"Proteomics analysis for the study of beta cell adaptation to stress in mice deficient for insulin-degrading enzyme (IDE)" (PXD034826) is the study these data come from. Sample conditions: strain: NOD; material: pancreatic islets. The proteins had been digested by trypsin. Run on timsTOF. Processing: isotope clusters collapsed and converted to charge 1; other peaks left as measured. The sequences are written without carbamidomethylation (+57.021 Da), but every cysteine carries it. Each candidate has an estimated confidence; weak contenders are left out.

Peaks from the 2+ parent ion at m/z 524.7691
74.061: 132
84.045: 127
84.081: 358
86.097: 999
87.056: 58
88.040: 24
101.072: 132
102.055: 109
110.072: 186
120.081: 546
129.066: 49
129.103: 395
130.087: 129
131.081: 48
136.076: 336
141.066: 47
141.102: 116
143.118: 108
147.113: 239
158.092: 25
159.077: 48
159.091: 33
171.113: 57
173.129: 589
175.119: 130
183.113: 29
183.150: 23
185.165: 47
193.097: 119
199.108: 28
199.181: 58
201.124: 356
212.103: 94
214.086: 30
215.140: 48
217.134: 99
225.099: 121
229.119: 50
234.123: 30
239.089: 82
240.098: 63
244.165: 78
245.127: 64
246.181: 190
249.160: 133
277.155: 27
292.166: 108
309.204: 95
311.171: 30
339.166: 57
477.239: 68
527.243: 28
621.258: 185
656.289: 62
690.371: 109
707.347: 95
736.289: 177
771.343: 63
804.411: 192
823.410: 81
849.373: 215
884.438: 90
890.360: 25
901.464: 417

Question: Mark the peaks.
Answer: 84.045 is imm E-H2O | 84.081 is imm K-NH3 | 87.056 is imm N | 102.055 is imm E | 120.081 is imm F | 129.103 is y1-H2O | 130.087 is y1-NH3 | 147.113 is y1 | 217.134 is a2 | 245.127 is b2 | 246.181 is y2 | 527.243 is PNSEV internal | 656.289 is PNSEVE internal | 690.371 is y6 | 804.411 is y7 | 884.438 is y8-NH3 | 901.464 is y8

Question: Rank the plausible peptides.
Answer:
1. FPNSEVEVK - secure

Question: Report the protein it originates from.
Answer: Carboxypeptidase A1 (Cpa1, Q7TPZ8), residues 279 to 287.